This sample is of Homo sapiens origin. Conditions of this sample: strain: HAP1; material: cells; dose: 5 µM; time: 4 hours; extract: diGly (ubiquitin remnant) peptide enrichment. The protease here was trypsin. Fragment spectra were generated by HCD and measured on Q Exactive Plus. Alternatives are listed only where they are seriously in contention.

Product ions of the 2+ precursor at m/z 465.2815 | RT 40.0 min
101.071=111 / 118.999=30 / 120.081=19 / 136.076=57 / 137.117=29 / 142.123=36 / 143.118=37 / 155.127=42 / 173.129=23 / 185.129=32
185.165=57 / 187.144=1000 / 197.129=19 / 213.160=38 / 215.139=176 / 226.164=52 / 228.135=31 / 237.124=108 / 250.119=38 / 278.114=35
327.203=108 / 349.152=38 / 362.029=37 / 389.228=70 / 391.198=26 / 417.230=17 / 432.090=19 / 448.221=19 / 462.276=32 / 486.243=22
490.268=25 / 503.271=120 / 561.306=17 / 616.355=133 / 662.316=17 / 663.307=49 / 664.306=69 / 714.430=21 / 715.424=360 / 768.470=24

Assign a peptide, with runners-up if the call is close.
TIVINYAK(+8.01) (very strong, 99%)

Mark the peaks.
ion	m/z
a2+	187.144
y6+	715.424
b2+	215.139
y5+	616.355
y4+	503.271
internal VIN	327.203
y3+	389.228
internal IV-CO	185.165
immonium Y	136.076
y2+	226.164
y1+	155.127
internal NYA	349.152
internal IV	213.160
internal NY-CO	250.119
internal NY	278.114
internal IN	228.135
y1-H2O+	137.117
internal INY	391.198
internal VINY	490.268
y4-NH3+	486.243
b2-H2O+	197.129

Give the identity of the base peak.
Ion: a2+. m/z: 187.144. Corresponds to the first 2 residues (TI), charge 1+, minus CO.

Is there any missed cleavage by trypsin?
There are none.

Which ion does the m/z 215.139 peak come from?
m/z 215.139 is due to b2+, that is, the first 2 residues (TI), charge 1+.

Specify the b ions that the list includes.
b2.